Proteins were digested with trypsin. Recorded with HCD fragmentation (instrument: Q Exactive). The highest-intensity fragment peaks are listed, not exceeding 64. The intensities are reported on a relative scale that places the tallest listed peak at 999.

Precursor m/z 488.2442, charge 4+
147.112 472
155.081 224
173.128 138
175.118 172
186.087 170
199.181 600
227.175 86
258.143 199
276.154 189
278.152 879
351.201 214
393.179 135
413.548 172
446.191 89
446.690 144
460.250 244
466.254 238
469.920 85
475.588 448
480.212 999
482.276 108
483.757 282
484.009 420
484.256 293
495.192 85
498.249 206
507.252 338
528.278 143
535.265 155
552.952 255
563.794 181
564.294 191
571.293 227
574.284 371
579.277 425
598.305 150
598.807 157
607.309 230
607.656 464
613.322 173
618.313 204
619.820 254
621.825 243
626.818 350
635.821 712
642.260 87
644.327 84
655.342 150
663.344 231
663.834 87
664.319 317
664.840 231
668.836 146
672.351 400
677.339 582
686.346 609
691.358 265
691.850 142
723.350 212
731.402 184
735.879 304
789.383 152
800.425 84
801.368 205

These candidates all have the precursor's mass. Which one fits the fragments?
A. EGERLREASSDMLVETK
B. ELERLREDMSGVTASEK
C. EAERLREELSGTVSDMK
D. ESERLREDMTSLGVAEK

C.

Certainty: very strong, 99%
Marked peaks:
* 147.112 = y1
* 278.152 = y2
* 393.179 = y3
* 480.212 = y4
* 579.277 = y5
* 507.252 = b8^2
* 563.794 = b9^2
* 607.309 = b10^2
* 635.821 = b11^2
* 686.346 = b12^2
* 735.879 = b13^2
* 498.249 = b8-H2O^2
* 598.305 = b10-H2O^2
* 626.818 = b11-H2O^2
* 677.339 = b12-H2O^2
* 258.143 = LSG internal
* 528.278 = LREE internal
* 564.294 = b9^2 iso1
* 598.807 = b10-H2O^2 iso1